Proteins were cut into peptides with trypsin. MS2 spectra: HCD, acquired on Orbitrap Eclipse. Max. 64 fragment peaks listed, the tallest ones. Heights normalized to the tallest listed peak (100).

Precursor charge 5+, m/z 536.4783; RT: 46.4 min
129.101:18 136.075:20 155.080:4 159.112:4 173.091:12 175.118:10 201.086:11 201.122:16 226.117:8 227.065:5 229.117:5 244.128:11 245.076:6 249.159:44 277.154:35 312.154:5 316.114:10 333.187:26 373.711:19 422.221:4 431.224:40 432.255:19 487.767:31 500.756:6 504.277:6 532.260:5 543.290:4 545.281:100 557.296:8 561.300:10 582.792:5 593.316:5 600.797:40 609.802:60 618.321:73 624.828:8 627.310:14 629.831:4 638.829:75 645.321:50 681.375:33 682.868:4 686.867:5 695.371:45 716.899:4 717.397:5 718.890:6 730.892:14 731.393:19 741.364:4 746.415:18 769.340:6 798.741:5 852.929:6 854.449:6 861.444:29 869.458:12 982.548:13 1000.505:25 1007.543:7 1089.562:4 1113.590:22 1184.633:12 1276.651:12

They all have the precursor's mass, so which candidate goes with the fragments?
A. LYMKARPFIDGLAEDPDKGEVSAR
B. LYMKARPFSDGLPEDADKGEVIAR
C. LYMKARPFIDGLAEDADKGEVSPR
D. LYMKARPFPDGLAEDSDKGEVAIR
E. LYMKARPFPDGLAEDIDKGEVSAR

Answer E: LYMKARPFPDGLAEDIDKGEVSAR.

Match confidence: firm, 99%
Fragment annotation:
175.12,y1+
333.19,y3+
432.26,y4+
561.30,y5+
618.32,y6+
746.42,y7+
373.71,y7++
861.44,y8+
431.22,y8++
487.77,y9++
1089.56,y10+
545.28,y10++
609.80,y11++
645.32,y12++
277.15,b2+
1007.54,b8+
504.28,b8++
1276.65,b11+
638.83,b11++
695.37,b12++
730.89,b13++
852.93,b15++
543.29,y5-H2O+
422.22,y8-H2O++
600.80,y11-H2O++
629.83,b11-H2O++
249.16,a2+
173.09,int AE-CO
201.09,int AE
201.12,int DI-CO
227.07,int ED-H2O
229.12,int DI
244.13,int DK
245.08,int ED
316.11,int AED
627.31,int PFPDGL
136.08,immonium Y
731.39,b13++ iso1